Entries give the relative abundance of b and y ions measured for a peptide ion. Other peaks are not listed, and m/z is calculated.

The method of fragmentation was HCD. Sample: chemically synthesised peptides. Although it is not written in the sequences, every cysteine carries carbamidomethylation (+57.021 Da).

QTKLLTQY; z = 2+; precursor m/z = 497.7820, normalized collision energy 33
Mz 182.081 Int 100 "y1",
Mz 230.114 Int 37 "b2",
Mz 310.140 Int 9 "y2",
Mz 358.208 Int 14 "b3",
Mz 411.187 Int 6 "y3",
Mz 471.293 Int 47 "b4",
Mz 584.377 Int 52 "b5",
Mz 637.356 Int 1 "y5",
Mz 685.424 Int 21 "b6",
Mz 813.483 Int 16 "b7"

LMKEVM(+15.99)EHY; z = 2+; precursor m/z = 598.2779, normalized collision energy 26
Mz 182.081 Int 24 "y1",
Mz 245.132 Int 14 "b2",
Mz 319.140 Int 11 "y2",
Mz 373.227 Int 4 "b3",
Mz 448.183 Int 4 "y3",
Mz 476.216 Int 100 "y7(2+)",
Mz 502.269 Int 14 "b4",
Mz 507.741 Int 35 "b8(2+)",
Mz 541.736 Int 54 "y8(2+)",
Mz 595.218 Int 13 "y4",
Mz 601.338 Int 5 "b5",
Mz 694.286 Int 23 "y5",
Mz 748.373 Int 4 "b6",
Mz 823.329 Int 53 "y6",
Mz 877.416 Int 7 "b7",
Mz 951.424 Int 65 "y7",
Mz 1014.475 Int 9 "b8",
Mz 1082.464 Int 8 "y8"

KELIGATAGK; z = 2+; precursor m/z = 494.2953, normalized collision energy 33
Mz 147.113 Int 56 "y1",
Mz 204.134 Int 59 "y2",
Mz 258.145 Int 22 "b2",
Mz 275.171 Int 37 "y3",
Mz 371.229 Int 19 "b3",
Mz 376.219 Int 31 "y4",
Mz 430.248 Int 3 "y9(2+)",
Mz 447.256 Int 12 "y5",
Mz 484.313 Int 9 "b4",
Mz 504.278 Int 100 "y6",
Mz 541.334 Int 3 "b5",
Mz 612.372 Int 6 "b6",
Mz 617.362 Int 69 "y7",
Mz 713.419 Int 9 "b7",
Mz 730.446 Int 100 "y8",
Mz 784.456 Int 9 "b8",
Mz 841.478 Int 19 "b9",
Mz 859.488 Int 78 "y9"

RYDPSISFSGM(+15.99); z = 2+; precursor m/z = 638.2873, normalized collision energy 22
Mz 166.053 Int 57 "y1",
Mz 223.075 Int 45 "y2",
Mz 310.107 Int 59 "y3",
Mz 435.199 Int 24 "b3",
Mz 457.175 Int 23 "y4",
Mz 527.254 Int 5 "b9(2+)",
Mz 544.207 Int 74 "y5",
Mz 619.283 Int 16 "b5",
Mz 657.291 Int 7 "y6",
Mz 732.367 Int 100 "b6",
Mz 819.400 Int 44 "b7",
Mz 841.376 Int 19 "y8",
Mz 966.468 Int 81 "b8",
Mz 1053.500 Int 65 "b9",
Mz 1110.521 Int 48 "b10"

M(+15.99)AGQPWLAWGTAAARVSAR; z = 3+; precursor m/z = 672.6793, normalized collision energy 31
Mz 175.119 Int 4 "y1",
Mz 219.080 Int 20 "b2",
Mz 276.101 Int 5 "b3",
Mz 404.160 Int 9 "b4",
Mz 480.273 Int 6 "y10(2+)",
Mz 573.312 Int 7 "y11(2+)",
Mz 608.831 Int 13 "y12(2+)",
Mz 665.373 Int 12 "y13(2+)",
Mz 758.413 Int 7 "y14(2+)",
Mz 806.939 Int 100 "y15(2+)",
Mz 870.968 Int 6 "y16(2+)",
Mz 899.479 Int 17 "y17(2+)",
Mz 934.998 Int 3 "y18(2+)",
Mz 959.538 Int 3 "y10"

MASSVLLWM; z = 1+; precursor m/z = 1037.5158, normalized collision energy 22
Mz 290.117 Int 1 "b3",
Mz 336.138 Int 13 "y2",
Mz 377.149 Int 1 "b4",
Mz 449.222 Int 5 "y3",
Mz 476.217 Int 16 "b5",
Mz 562.306 Int 16 "y4",
Mz 589.301 Int 66 "b6",
Mz 661.374 Int 2 "y5",
Mz 702.385 Int 100 "b7",
Mz 748.406 Int 2 "y6",
Mz 835.438 Int 2 "y7",
Mz 888.465 Int 65 "b8"

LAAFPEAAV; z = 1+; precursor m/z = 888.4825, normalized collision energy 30
Mz 185.128 Int 18 "b2",
Mz 256.166 Int 46 "b3",
Mz 260.160 Int 5 "y3",
Mz 389.203 Int 3 "y4",
Mz 403.234 Int 7 "b4",
Mz 486.256 Int 100 "y5",
Mz 500.287 Int 3 "b5",
Mz 629.329 Int 5 "b6",
Mz 633.324 Int 14 "y6",
Mz 700.366 Int 9 "b7",
Mz 771.404 Int 4 "b8"

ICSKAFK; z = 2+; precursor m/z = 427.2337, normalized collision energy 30
Mz 147.113 Int 28 "y1",
Mz 274.122 Int 13 "b2",
Mz 294.181 Int 13 "y2",
Mz 361.154 Int 2 "b3",
Mz 365.218 Int 19 "y3",
Mz 370.692 Int 33 "y6(2+)",
Mz 489.249 Int 1 "b4",
Mz 493.313 Int 6 "y4",
Mz 560.286 Int 3 "b5",
Mz 580.345 Int 58 "y5",
Mz 707.354 Int 4 "b6",
Mz 740.376 Int 100 "y6"

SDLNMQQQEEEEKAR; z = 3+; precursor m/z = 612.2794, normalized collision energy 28
Mz 175.119 Int 16 "y1",
Mz 203.066 Int 28 "b2",
Mz 246.156 Int 14 "y2",
Mz 316.150 Int 10 "b3",
Mz 374.251 Int 5 "y3",
Mz 430.193 Int 5 "b4",
Mz 503.294 Int 14 "y4",
Mz 509.744 Int 13 "y8(2+)",
Mz 573.773 Int 23 "y9(2+)",
Mz 632.336 Int 13 "y5",
Mz 637.802 Int 46 "y10(2+)",
Mz 703.322 Int 99 "y11(2+)",
Mz 760.344 Int 100 "y12(2+)",
Mz 816.886 Int 46 "y13(2+)",
Mz 874.399 Int 6 "y14(2+)",
Mz 890.421 Int 20 "y7",
Mz 1018.480 Int 25 "y8",
Mz 1146.539 Int 14 "y9",
Mz 1274.597 Int 4 "y10"